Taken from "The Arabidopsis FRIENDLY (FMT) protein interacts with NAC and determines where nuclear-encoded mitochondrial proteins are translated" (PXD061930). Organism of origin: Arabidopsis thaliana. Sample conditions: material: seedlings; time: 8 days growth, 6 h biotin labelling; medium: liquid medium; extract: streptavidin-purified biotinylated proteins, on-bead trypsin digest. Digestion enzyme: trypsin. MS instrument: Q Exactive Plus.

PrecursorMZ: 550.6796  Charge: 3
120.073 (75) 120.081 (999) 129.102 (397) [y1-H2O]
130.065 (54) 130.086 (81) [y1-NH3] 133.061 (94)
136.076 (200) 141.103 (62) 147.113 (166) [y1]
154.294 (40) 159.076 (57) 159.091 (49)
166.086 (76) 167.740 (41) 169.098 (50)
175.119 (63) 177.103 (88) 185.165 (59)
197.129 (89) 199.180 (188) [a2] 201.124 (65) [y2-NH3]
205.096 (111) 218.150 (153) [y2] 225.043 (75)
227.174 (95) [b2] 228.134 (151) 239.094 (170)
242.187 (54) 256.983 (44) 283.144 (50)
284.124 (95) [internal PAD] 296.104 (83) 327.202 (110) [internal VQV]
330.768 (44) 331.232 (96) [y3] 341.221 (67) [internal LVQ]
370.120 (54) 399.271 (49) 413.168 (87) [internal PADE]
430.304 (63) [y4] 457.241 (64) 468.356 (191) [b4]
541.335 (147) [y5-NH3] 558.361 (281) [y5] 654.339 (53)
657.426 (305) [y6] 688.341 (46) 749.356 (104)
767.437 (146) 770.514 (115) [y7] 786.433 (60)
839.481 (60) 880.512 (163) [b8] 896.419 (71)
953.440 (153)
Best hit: LLKIPADELVQVIAK
Probability correct: 99%
Modifications: none | Chemical formula: C77H136N18O21 | Calculated mass: 1649.0127 Da | Precursor error: +2.6 ppm | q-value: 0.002 | Precursor neutral mass: 1649.017 Da | Order not fixed by the main ion series: K3-I4, P5-E8